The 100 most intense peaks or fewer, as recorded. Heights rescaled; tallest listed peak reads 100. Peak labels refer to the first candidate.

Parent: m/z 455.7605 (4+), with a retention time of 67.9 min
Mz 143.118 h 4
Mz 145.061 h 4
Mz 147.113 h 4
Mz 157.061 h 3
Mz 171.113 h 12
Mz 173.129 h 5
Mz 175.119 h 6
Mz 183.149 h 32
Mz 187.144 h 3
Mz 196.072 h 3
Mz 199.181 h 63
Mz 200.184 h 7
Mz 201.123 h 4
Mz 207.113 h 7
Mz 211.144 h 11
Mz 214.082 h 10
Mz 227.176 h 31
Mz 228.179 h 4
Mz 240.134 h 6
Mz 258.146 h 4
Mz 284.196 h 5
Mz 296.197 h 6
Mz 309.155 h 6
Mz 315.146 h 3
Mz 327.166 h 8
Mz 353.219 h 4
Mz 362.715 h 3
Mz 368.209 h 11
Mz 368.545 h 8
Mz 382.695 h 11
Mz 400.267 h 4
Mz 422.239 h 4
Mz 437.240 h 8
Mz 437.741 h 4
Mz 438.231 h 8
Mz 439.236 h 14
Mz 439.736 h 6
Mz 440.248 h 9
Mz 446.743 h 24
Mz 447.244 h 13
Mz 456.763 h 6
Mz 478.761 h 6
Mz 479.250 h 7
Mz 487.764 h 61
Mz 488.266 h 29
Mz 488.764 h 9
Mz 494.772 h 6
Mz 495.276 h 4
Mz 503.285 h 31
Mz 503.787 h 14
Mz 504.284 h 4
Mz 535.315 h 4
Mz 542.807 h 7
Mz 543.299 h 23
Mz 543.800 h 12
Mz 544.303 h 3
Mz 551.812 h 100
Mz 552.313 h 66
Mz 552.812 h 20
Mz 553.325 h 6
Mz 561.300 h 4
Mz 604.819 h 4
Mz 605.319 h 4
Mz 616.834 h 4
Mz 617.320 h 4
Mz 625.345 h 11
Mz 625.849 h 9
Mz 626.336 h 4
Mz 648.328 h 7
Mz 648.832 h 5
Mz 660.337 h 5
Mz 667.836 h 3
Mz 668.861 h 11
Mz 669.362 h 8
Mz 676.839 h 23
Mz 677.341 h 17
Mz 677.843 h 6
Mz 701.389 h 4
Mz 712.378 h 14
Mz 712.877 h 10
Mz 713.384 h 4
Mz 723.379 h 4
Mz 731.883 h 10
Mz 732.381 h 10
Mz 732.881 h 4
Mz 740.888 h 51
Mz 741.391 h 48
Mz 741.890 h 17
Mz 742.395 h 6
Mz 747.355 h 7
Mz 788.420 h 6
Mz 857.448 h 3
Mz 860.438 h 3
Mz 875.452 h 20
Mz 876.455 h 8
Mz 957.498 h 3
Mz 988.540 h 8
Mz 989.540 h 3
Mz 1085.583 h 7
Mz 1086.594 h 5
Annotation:
int IG-CO	143.118
int GS	145.061
y1	147.113
int IG	171.113
int LS-CO	173.129
int PL-CO	183.149
a2	199.181
a2 M+1	200.184
int LS	201.123
int PL	211.144
b2	227.176
b2 M+1	228.179
int IGS-H2O	240.134
int IGS	258.146
int LIG	284.196
y10³⁺	368.209
y10³⁺ M+1	368.545
y8-NH3²⁺	438.231
y8²⁺	446.743
y8²⁺ M+1	447.244
y9-NH3²⁺	494.772
y9-NH3²⁺ M+1	495.276
y9²⁺	503.285
y9²⁺ M+1	503.787
y10-H2O²⁺	542.807
y10-NH3²⁺	543.299
y10-NH3²⁺ M+1	543.800
y10-NH3²⁺ M+2	544.303
y10²⁺	551.812
y10²⁺ M+1	552.313
y10²⁺ M+2	552.812
y11-NH3²⁺	616.834
y11²⁺	625.345
y11²⁺ M+1	625.849
y12²⁺	668.861
y12²⁺ M+1	669.362
y13²⁺	712.378
y13²⁺ M+1	712.877
y13²⁺ M+2	713.384
y14-H2O²⁺	731.883
y14-NH3²⁺	732.381
y14-NH3²⁺ M+1	732.881
y14²⁺	740.888
y14²⁺ M+1	741.391
y14²⁺ M+2	741.890
y14²⁺ M+3	742.395
y7-NH3	788.420
y8-NH3	875.452
y8-NH3 M+1	876.455
y9-NH3	988.540
y9-NH3 M+1	989.540
y10-NH3	1085.583
y10-NH3 M+1	1086.594
Assignment: ILIGSSFPLSGGRRMTK (confidence 99%)
Molecular formula: C80H138N24O22S | Calculated mass: 1819.0138 Da | Share of listed intensity explained: 69% | From protein: Peptidyl arginine deiminase 2 (PADI2, F6ZCA4) | Residues: 429-445 | Measured neutral mass: 1819.013 Da

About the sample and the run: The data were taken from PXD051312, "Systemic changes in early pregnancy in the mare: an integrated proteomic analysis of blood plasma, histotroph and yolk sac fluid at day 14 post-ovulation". Sample from Equus caballus. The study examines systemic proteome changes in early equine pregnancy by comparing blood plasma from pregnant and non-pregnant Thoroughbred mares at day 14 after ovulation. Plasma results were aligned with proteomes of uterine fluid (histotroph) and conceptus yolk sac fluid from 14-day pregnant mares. Protein cleavage by trypsin. Fragmentation | HCD.